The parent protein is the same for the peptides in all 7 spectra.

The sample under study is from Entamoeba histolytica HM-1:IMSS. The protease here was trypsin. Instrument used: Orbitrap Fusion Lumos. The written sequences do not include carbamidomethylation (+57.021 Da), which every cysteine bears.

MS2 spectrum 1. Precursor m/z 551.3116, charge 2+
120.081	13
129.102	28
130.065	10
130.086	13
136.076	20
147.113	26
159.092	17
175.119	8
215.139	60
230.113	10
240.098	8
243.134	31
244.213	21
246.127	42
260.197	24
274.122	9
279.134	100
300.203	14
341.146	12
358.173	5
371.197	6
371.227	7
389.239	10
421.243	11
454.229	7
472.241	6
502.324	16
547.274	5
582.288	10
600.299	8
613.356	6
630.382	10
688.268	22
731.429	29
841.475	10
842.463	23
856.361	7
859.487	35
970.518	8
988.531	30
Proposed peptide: IEQTQLELK
Chance of being right: 99%
Peak labels:
  129.102 y1-H2O
  130.086 y1-NH3
  147.113 y1
  215.139 a2
  230.113 int QT
  243.134 b2
  260.197 y2
  358.173 int QTQ
  371.227 y3-H2O
  389.239 y3
  421.243 y7-H2O(2+)
  454.229 b4-H2O
  472.241 b4
  502.324 y4
  582.288 b5-H2O
  600.299 b5
  613.356 y5-NH3
  630.382 y5
  731.429 y6
  841.475 y7-H2O
  842.463 y7-NH3
  859.487 y7
  970.518 y8-H2O
  988.531 y8

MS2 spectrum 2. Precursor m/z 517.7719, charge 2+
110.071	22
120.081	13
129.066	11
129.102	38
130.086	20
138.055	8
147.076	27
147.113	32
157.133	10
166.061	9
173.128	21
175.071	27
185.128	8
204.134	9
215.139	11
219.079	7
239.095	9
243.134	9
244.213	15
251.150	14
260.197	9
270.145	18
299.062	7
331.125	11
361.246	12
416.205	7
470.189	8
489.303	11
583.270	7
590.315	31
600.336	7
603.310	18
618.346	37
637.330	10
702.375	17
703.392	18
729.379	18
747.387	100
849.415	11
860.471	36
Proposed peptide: SSIEEQTIK
Chance of being right: 99%
Peak labels:
  129.102 y1-H2O
  130.086 y1-NH3
  147.076 a2
  147.113 y1
  175.071 b2
  215.139 int TI
  243.134 int IE
  260.197 y2
  270.145 b3-H2O
  361.246 y3
  489.303 y4
  600.336 y5-H2O
  618.346 y5
  729.379 y6-H2O
  747.387 y6
  860.471 y7

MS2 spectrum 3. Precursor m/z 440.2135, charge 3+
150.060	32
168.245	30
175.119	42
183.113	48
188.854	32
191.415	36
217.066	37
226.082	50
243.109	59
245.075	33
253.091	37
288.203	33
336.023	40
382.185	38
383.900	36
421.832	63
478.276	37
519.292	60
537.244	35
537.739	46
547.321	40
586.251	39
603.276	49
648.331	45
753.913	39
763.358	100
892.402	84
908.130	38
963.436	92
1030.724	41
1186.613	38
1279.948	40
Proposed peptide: LNQAEDETDRK
Chance of being right: 99%
Peak labels:
  382.185 y6(2+)
  519.292 y4
  537.244 y9-H2O(2+)
  537.739 y9-NH3(2+)
  603.276 y10(2+)
  648.331 y5
  763.358 y6
  892.402 y7
  963.436 y8

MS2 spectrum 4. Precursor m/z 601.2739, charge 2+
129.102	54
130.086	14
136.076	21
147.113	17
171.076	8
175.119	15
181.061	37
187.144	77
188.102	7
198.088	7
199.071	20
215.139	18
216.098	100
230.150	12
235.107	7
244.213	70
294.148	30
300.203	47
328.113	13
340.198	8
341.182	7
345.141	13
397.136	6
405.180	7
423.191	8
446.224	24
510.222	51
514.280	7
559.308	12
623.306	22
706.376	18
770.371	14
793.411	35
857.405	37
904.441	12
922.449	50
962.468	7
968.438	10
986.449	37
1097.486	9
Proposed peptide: SQESFISEM[+15.9949]K
Chance of being right: 99%
Peak labels:
  129.102 y1-H2O
  130.086 y1-NH3
  147.113 y1
  188.102 a2
  198.088 b2-H2O
  199.071 b2-NH3
  216.098 b2
  230.150 y2-CH4SO
  235.107 int SF
  294.148 y2
  328.113 b3-NH3
  345.141 b3
  405.180 y3-H2O
  423.191 y3
  446.224 y4-CH4SO
  510.222 y4
  559.308 y5-CH4SO
  623.306 y5
  706.376 y6-CH4SO
  770.371 y6
  793.411 y7-CH4SO
  857.405 y7
  922.449 y8-CH4SO
  968.438 y8-H2O
  986.449 y8
  1097.486 y9-NH3

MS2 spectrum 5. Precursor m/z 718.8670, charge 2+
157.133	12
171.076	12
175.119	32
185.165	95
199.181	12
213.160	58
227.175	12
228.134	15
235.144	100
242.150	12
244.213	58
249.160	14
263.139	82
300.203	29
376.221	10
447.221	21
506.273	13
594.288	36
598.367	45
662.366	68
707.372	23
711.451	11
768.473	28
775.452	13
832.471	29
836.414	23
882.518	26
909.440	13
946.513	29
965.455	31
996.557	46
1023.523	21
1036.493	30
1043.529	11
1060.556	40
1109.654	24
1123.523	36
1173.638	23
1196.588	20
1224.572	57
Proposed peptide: VLTSAEEIFNGEK
Chance of being right: 99%
Peak labels:
  185.165 a2
  213.160 b2
  447.221 y4
  594.288 y5
  707.372 y6
  836.414 y7
  965.455 y8
  1036.493 y9
  1123.523 y10
  1224.572 y11

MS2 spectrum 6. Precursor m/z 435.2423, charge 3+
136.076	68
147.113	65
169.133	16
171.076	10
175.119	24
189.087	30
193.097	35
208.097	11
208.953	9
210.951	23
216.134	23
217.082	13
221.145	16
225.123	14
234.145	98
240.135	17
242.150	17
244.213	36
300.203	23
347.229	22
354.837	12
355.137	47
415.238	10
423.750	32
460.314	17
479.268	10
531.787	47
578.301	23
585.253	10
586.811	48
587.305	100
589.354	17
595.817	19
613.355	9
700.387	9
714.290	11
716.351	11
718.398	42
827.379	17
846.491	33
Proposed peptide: IQSEKEELLSK
Chance of being right: 99%
Peak labels:
  147.113 y1
  189.087 int SE-CO
  216.134 y2-H2O
  217.082 int SE
  225.123 b2-NH3
  234.145 y2
  242.150 b2
  347.229 y3
  415.238 y7-NH3(2+)
  423.750 y7(2+)
  460.314 y4
  479.268 y8-H2O(2+)
  531.787 y9(2+)
  586.811 y10-H2O(2+)
  587.305 y10-NH3(2+)
  589.354 y5
  595.817 y10(2+)
  700.387 y6-H2O
  718.398 y6
  827.379 b7-NH3
  846.491 y7

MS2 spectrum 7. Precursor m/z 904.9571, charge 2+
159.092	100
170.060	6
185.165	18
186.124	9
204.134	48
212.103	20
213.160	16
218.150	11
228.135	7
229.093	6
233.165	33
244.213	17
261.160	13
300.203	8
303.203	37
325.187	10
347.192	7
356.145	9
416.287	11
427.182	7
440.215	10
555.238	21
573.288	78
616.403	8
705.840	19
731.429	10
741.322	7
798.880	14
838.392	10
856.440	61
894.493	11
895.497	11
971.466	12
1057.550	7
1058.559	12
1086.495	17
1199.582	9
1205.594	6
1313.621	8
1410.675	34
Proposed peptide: IVWPNLDDPSVPEEAK
Chance of being right: 99%
Peak labels:
  159.092 imm W
  185.165 a2
  212.103 int PN
  213.160 b2
  218.150 y2
  228.135 int NL
  325.187 int PNL
  347.192 y3
  356.145 int PEE
  427.182 int PEEA
  440.215 int PNLD
  555.238 int PNLDD
  573.288 y5
  705.840 y13(2+)
  798.880 y14(2+)
  856.440 y8
  971.466 y9
  1086.495 y10
  1199.582 y11
  1313.621 y12
  1410.675 y13

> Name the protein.
Cortexillin, putative (EHI_191900, C4M741).

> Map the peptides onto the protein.
VLTSAEEIFNGEK (94-106), IVWPNLDDPSVPEEAK (274-289), SSIEEQTIK (479-487), IEQTQLELK (488-496), SQESFISEMK (645-654), IQSEKEELLSK (660-670), LNQAEDETDRK (693-703).

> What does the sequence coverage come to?
The peptides cover 79 of the 753 residues, i.e. 10%.